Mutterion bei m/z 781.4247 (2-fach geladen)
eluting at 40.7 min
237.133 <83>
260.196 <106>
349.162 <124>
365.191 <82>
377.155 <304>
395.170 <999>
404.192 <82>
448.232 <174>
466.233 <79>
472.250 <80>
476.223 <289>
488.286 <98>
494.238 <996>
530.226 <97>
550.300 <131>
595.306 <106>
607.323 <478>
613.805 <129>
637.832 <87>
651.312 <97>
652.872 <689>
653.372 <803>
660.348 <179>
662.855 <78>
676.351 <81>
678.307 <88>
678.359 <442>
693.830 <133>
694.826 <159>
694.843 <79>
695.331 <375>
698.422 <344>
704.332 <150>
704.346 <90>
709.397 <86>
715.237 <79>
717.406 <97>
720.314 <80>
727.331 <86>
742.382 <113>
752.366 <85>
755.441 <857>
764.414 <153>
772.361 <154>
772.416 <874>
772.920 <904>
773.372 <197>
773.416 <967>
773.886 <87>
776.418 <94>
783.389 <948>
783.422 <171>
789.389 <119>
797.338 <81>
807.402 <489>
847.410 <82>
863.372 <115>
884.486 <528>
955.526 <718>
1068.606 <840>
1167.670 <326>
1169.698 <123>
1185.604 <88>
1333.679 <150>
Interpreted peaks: y2 260.196; y4 488.286; y6 698.422; y7 755.441; y8 884.486; y9 955.526; y10 1068.606; y11 1167.670; y12 2+ 652.872; b3 395.170; b4 494.238; b5 607.323; b6 678.359; b7 807.402; b3-H2O 377.155; b4-H2O 476.223; b6-H2O 660.348; b7-H2O 789.389; prec-H2O 2+ 772.416; y12 2+ 13C 653.372; prec-H2O 2+ 13C 772.920; prec-H2O 2+ 13C2 773.416
Putative peptide: EQHVLAEGPLNNLK
Estimated confidence: 99%
Chemical formula: C68H112N20O22
Precursor mass error: +5.7 ppm
Explained intensity: 69%
Neutral mass: 1560.835 Da

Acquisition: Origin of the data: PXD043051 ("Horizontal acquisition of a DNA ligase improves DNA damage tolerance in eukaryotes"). Derived from Adineta vaga. Experimental condition: material: whole animal soluble protein extract. The sample was digested using trypsin. Instrument | timsTOF Pro.